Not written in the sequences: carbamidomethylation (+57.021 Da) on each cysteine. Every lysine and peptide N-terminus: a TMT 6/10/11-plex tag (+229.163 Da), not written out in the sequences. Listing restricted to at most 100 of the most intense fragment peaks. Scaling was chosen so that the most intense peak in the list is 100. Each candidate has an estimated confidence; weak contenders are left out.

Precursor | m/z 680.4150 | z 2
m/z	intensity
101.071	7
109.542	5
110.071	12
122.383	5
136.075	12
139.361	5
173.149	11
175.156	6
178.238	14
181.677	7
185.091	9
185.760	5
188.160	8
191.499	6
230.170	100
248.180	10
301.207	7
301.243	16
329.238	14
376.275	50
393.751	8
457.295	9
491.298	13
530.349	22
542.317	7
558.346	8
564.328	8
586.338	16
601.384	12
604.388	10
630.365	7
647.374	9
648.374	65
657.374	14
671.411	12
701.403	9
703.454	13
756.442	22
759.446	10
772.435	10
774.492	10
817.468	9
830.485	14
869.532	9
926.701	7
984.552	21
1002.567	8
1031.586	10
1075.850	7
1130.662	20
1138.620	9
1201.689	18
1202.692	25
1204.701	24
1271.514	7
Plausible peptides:
1. VQEAVLDK (confident, 99%)
PTMs: only the fixed ones | Formula: C55[13C]8H108N12[15N]2O18 | Calculated monoisotopic mass: 1358.8175 Da | Bond coverage: 7 of 7 | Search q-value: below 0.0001 | Taxon: Felis catus
Identified fragments: immonium Q at 101.071 | tag ion at 230.170 | a1 at 301.243 | b1 at 329.238 | y1 at 376.275 | b2 at 457.295 | y2 at 491.298 | a3 at 558.346 | b3 at 586.338 | y3 at 604.388 | b4 at 657.374 | p-H2O++ at 671.411 | y4 at 703.454 | b5 at 756.442 | y5 at 774.492 | b6 at 869.532 | b7 at 984.552 | y7 at 1031.586

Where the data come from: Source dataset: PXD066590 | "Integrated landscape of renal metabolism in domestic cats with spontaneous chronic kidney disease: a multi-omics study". Species sampled: Felis catus. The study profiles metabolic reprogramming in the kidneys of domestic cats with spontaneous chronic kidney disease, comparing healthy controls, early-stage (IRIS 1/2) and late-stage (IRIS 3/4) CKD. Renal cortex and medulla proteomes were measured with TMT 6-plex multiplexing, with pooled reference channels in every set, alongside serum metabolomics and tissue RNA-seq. Sample conditions: material: kidney cortex. The enzyme used for digestion was trypsin. Mass spectrometer: Orbitrap Fusion Lumos.